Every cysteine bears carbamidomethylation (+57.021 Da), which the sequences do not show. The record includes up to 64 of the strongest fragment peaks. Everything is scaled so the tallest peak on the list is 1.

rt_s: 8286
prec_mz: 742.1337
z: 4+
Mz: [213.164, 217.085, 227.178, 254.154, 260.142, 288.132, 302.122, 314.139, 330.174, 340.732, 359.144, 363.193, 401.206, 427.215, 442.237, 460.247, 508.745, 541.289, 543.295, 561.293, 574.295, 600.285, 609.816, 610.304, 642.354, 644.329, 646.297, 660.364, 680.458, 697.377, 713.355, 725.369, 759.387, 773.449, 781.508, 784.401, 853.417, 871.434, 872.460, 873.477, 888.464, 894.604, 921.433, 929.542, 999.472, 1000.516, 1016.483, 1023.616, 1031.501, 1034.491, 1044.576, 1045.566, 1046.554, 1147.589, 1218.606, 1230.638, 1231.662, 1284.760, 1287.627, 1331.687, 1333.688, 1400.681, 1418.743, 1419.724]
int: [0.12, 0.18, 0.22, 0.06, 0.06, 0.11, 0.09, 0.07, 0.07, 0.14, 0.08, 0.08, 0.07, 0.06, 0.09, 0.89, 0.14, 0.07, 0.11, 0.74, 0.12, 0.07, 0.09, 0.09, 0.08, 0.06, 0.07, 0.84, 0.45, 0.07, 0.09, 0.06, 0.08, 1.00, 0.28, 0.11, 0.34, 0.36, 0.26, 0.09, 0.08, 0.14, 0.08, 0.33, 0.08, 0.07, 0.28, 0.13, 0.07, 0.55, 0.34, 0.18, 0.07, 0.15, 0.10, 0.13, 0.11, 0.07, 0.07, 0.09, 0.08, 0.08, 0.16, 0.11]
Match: ILGQEGDASYLASEISTWDGVIVTPSEK 99%
Formula: C131H205N31O47
Error: +15.3 ppm
Matched intensity: 64%
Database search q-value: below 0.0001
Protein: Interleukin enhancer-binding factor 2 (ILF2, Q12905)
Location: 329-356
Protein's organism: Homo sapiens
Neutral mass: 2964.506 Da
Residues the ladder does not order: G3-D7, S13-I15, G20-V21, S26-K28
Peak identities:
213.164  int VI
217.085  int SE
227.178  b2
314.139  int PSE
363.193  y3
401.206  int LASE
442.237  y4-18
460.247  y4
561.293  y5
642.354  y6-18
660.364  y6
713.355  b7
773.449  y7
784.401  b8
853.417  b9-18
871.434  b9
929.542  y9
1016.483  b10-18
1034.491  b10
1044.576  y10
1147.589  b11
1218.606  b12
1230.638  y11
1287.627  b13-18
1331.687  y12
1418.743  y13

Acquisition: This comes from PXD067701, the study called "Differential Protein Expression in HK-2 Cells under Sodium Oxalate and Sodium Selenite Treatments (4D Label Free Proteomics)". Species of origin: Homo sapiens. Experimental condition: strain: HK-2; material: cells; treatment: sodium oxalate. Peptides were generated by digestion with trypsin. Note that the data were acquired on Q Exactive with HCD fragmentation.